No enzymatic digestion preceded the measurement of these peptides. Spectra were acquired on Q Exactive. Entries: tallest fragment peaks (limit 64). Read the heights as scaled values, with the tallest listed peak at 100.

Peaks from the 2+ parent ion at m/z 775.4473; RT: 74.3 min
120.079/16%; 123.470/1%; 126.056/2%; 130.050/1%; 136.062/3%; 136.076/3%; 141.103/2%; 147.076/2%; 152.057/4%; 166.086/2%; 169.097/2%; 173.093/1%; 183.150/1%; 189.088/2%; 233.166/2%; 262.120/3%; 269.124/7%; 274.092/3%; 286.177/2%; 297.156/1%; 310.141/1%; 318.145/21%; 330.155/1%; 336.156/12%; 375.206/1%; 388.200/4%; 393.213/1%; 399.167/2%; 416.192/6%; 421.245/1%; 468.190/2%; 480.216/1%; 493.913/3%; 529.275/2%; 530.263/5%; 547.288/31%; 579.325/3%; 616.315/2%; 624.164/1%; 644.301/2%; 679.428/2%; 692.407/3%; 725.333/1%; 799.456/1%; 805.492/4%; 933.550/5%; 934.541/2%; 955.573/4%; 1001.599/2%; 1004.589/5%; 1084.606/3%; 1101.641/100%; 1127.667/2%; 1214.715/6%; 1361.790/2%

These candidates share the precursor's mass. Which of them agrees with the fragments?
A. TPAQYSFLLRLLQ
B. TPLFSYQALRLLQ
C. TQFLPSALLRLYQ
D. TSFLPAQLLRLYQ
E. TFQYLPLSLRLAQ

Option D, TSFLPAQLLRLYQ. The b and y ions that match come to 1 for A, 2 for B, 6 for C, 13 for D and 1 for E.

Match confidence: 0.99
Fragment assignments:
- y9, 1101.64
- b3-H2O, 318.15
- imm. F, 120.08
- b3, 336.16
- y10, 1214.72
- y8, 1004.59
- y7, 933.55
- y6, 805.49
- imm. Y, 136.08
- y4, 579.33
- y9-NH3, 1084.61
- y5, 692.41
- y1, 147.08
- int PAQLLR, 679.43
- int PA, 169.10
- b2, 189.09
- b10, 1127.67
- y11, 1361.79
- int PA-CO, 141.10
- y2, 310.14
- int PAQ, 297.16
- y1-NH3, 130.05